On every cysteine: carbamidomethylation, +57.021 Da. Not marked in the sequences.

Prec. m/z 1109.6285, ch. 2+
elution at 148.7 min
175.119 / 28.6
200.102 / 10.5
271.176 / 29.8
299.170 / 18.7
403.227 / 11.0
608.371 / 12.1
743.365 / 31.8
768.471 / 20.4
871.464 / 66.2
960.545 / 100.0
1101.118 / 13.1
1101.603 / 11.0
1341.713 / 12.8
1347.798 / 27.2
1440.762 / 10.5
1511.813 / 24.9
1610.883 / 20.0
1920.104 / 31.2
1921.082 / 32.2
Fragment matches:
m/z 175.119: y1
m/z 403.227: y3
m/z 743.365: y7
m/z 871.464: y8
m/z 1341.713: y12
m/z 1440.762: y13
m/z 1511.813: y14
m/z 1610.883: y15
m/z 1920.104: y18
m/z 960.545: y18++
m/z 200.102: b3
m/z 299.170: b4
m/z 608.371: b7
m/z 1347.798: b14
m/z 271.176: a4
m/z 1101.118: prec-NH3++
Possible identities: {"AAGVPLVVAVNKIDKPGADLDR": "45%", "AAGVPLVVAVNKIDKPGADIDR": "45%"}
Mass alone cannot separate the I and L versions.
Neutral mass: 2217.242 Da

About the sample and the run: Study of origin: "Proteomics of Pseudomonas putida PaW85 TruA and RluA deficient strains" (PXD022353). The sample analysed here came from Pseudomonas putida KT2440. The sample: strain: PaW85 (KT2440 isogenic); material: whole cells; genotype: wild type; medium: M9 glucose + casamino acids; time: mid-log phase. Protein digestion was performed with trypsin. Measured on LTQ Orbitrap XL.